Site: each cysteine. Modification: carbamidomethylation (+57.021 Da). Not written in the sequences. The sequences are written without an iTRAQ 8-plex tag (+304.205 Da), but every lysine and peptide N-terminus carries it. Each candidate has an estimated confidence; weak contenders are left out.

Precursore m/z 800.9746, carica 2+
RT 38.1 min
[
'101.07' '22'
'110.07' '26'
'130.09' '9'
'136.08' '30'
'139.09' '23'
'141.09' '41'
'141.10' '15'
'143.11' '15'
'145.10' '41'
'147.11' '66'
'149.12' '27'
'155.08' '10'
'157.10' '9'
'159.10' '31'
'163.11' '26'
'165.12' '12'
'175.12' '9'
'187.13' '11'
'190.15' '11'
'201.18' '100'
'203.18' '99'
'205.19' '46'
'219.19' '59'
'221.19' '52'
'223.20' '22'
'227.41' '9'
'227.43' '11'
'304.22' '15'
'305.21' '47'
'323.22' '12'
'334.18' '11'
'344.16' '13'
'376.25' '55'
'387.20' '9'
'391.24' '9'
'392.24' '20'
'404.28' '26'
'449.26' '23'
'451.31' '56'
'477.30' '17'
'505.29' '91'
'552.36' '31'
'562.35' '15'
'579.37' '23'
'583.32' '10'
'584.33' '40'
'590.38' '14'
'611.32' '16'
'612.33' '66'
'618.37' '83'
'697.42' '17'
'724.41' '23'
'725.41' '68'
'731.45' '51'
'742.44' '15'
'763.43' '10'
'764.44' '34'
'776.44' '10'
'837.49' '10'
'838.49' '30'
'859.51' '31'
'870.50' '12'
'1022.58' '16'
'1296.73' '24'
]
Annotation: y1 451.31, y2 579.37, y4 870.50, b1 376.25, b2 505.29, b3 618.37, b4 731.45, b5 859.51, b6 1022.58, y2-NH3 562.35, y3-NH3 725.41, a2 477.30, a3 590.38, immonium Q 101.07, immonium Y 136.08, intact tag 305.21
ID: AELIQYQK
Assignment confidence: 99%
Elemental formula: C59[13C]14H121N17[15N]2O20
Theoretical neutral mass: 1599.9446 Da
Explained intensity: 33%
Bond coverage: 7 of 7
Neutral mass: 1599.935 Da

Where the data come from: Sample origin: Capra hircus. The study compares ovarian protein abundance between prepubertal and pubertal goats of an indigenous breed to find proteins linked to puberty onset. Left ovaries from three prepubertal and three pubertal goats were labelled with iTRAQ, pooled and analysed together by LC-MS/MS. Sample conditions: strain: Anhui white goat; material: ovary; itraq mix: prepubertal and pubertal ovaries. Peptides were generated by digestion with trypsin. The mass spectrometer used for acquisition was Q Exactive HF.